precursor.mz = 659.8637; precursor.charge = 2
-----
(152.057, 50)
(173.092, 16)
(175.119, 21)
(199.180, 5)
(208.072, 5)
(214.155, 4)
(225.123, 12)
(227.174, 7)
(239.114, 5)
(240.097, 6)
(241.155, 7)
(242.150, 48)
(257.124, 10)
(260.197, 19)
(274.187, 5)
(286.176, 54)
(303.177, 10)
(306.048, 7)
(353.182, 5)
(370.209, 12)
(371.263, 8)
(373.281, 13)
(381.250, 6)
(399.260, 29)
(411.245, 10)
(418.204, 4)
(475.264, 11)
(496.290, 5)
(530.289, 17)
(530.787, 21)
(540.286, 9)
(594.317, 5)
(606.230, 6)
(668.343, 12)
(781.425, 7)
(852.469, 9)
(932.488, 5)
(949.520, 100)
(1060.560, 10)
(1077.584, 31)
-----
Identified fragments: {"175.119": "y1", "274.187": "y2", "411.245": "y3", "540.286": "y4", "668.343": "y5", "781.425": "y6", "852.469": "y7", "949.520": "y8", "475.264": "y8²⁺", "1077.584": "y9", "242.150": "b2", "370.209": "b3", "932.488": "y8-NH3", "1060.560": "y9-NH3", "530.289": "y9-H2O²⁺", "530.787": "y9-NH3²⁺", "594.317": "y10-H2O²⁺", "225.123": "b2-NH3", "353.182": "b3-NH3", "214.155": "a2", "257.124": "internal-QQ"}
Potential peptides:
1. IQQPALQEHVR [firm]
Modified residues: none
Theoretical neutral mass: 1317.7153 Da
Precursor error: -1.9 ppm
Matched intensity: 58%
Backbone bonds with an ion: 9 of 10
Protein: Guanylate kinase (gmk, Q5LS25)
Residues: 193-203
Order taken from the database: I1-Q2

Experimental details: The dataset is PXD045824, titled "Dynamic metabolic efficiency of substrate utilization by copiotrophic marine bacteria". Species listed for the study: Alteromonas macleodii and Ruegeria pomeroyi DSS-3. Sample details: strain: DSS-3; material: cells; medium: glucose + acetate. Proteins were cut into peptides with trypsin. These spectra were measured on Orbitrap Fusion.